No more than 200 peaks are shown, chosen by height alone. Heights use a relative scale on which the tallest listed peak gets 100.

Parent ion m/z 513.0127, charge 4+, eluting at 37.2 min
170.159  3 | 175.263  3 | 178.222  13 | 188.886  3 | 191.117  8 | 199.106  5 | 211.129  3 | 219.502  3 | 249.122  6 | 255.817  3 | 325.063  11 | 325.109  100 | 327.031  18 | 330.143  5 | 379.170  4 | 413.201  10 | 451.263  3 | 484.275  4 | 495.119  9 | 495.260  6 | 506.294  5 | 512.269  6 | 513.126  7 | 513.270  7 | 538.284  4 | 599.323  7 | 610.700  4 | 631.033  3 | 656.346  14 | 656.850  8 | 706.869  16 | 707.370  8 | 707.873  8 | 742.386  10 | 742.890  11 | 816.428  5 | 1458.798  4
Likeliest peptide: EFAAFATNADRPVAHYLR - 0.90
PTMs: none
Chemical formula: C93H137N27O26
Calculated monoisotopic mass: 2048.0228 Da
Matched intensity: 31%
Bonds covered: 6 of 17
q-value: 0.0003
Organism: Mycolicibacterium smegmatis
Precursor neutral mass: 2048.022 Da
Peak annotations:
  249.122 a2
  330.143 b3-H2O
  451.263 y3
  495.260 y13 3+
  506.294 y8 2+
  599.323 y10 2+
  656.346 y11 2+
  656.850 y11 2+ isotope
  706.869 y12 2+
  707.370 y12 2+ isotope
  707.873 y12 2+ 2nd isotope
  742.386 y13 2+
  742.890 y13 2+ isotope

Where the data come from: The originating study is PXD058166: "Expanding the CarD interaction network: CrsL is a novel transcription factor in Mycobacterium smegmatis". This sample is of Mycolicibacterium smegmatis origin. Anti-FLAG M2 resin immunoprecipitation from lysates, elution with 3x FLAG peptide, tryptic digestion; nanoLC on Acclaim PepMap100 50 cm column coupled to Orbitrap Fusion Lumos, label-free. The sample: material: cells; genotype: ApeB-FLAG; treatment: anhydrotetracycline induction; dose: 10 ng/mL anhydrotetracycline; time: exponential phase (6 h); medium: Middlebrook 7H9 with 0.2% glycerol and 0.05% Tween 80; extract: anti-FLAG immunoprecipitation eluate. The proteins underwent trypsin digestion. Instrument used: Orbitrap Fusion Lumos. Fragmentation used: HCD.